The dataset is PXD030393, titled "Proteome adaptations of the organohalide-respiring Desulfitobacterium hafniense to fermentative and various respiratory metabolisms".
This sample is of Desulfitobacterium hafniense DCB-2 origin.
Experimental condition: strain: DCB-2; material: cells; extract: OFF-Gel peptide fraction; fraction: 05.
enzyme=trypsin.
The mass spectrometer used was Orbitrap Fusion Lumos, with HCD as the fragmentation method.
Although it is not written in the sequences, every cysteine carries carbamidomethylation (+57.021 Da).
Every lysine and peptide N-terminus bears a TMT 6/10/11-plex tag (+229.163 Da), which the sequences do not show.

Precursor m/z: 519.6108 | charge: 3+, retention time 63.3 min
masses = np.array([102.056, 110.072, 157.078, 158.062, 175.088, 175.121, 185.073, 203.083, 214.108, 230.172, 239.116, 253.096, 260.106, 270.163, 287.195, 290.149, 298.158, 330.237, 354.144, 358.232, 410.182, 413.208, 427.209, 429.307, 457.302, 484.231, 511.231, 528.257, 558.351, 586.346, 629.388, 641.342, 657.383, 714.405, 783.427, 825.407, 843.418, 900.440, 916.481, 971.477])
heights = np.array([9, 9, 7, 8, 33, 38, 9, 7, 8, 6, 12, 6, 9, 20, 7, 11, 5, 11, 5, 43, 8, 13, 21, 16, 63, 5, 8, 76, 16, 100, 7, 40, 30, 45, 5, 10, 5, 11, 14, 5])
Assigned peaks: 175.121 y1 +R | 290.149 y2 +D | 427.209 y3 +H | 214.108 y3 2+ | 528.257 y4 +T | 641.342 y5 +I | 843.418 y6 +W[+15.9949] | 900.440 y7 +G | 971.477 y8 +A | 287.195 b1 +G | 358.232 b2 +A | 457.302 b3 +V | 586.346 b4 +E | 657.383 b5 +A | 714.405 b6 +G | 916.481 b7 +W[+15.9949] | 410.182 y3-NH3 | 511.231 y4-NH3 | 825.407 y6-H2O | 413.208 y6-H2O 2+ | 330.237 a2 | 429.307 a3 | 558.351 a4 | 629.388 a5 | 239.116 internal TH | 253.096 internal HD | 260.106 internal GW[+15.9949] | 354.144 internal THD | 102.056 immonium E | 110.072 immonium H | 230.172 intact tag
Possible sequences:
* GAVEAGW[+15.9949]ITHDR - 0.90
Mass error: +10.2 ppm; Explained intensity: 87%; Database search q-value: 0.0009; Protein match: Electron transfer flavoprotein alpha/beta-subunit (Dhaf_2775, B8FX80); Residues: 338-349; Protein's organism: Desulfitobacterium hafniense